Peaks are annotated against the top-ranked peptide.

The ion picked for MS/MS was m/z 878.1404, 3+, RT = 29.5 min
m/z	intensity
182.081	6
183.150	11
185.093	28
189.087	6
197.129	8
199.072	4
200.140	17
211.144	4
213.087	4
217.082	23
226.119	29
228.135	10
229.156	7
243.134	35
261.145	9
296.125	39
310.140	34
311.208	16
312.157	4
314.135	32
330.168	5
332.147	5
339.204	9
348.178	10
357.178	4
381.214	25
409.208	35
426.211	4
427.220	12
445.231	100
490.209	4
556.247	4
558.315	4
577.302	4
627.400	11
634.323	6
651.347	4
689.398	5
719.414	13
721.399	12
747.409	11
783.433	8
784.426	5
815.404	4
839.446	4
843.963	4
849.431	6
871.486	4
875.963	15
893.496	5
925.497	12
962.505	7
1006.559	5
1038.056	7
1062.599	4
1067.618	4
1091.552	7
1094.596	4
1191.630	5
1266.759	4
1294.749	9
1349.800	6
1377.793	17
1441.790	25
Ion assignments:
445.231 → y4
296.125 → int. PSE-H2O
409.208 → int. PPDV
243.134 → y2-H2O
310.140 → int. PPD
314.135 → int. PSE
226.119 → int. PAG
1441.790 → b13
1377.793 → b13-CH4SO
875.963 → b16^2
925.497 → b17^2
721.399 → b13^2
427.220 → y4-H2O
627.400 → b6
348.178 → y3
339.204 → int. PAGL
1294.749 → b12
261.145 → y2
783.433 → y8
1038.056 → b20^2
1191.630 → y12
330.168 → y3-H2O
577.302 → int. PPDVPA
1067.618 → b10
357.178 → int. EQV
1266.759 → a12
1094.596 → b21^2
312.157 → int. PDV
558.315 → y5
Likeliest peptide: AITRGKPLTEQVM[Oxidation]PPDVPAGLPSEL, 90%
Elemental formula: C116H194N30O37S; Monoisotopic mass: 2631.3942 Da; Precursor error: +2.0 ppm; Share of listed intensity explained: 64%; Cleavages seen: 10 of 24; Protein match: RND efflux system, outer membrane factor lipoprotein (ttgC, A0A0K2G6B8); Position in protein: 259-283; Precursor neutral mass: 2631.399 Da; Residues whose order the peaks leave open: A1-K6, P7-E10, Q11-V12, P14-D16, P18-G20, E24-L25

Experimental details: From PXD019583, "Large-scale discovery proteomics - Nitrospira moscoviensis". Sample from Nitrospira moscoviensis. Conditions of this sample: strain: M-1; genome: NZ_CP011801.1; material: cells; medium: NOB mineral salts medium with nitrite; setting: membrane bioreactor, steady state; extract: membrane protein fraction (DDM solubilised). Protease for the digest: chymotrypsin. Instrument for these spectra: Q Exactive.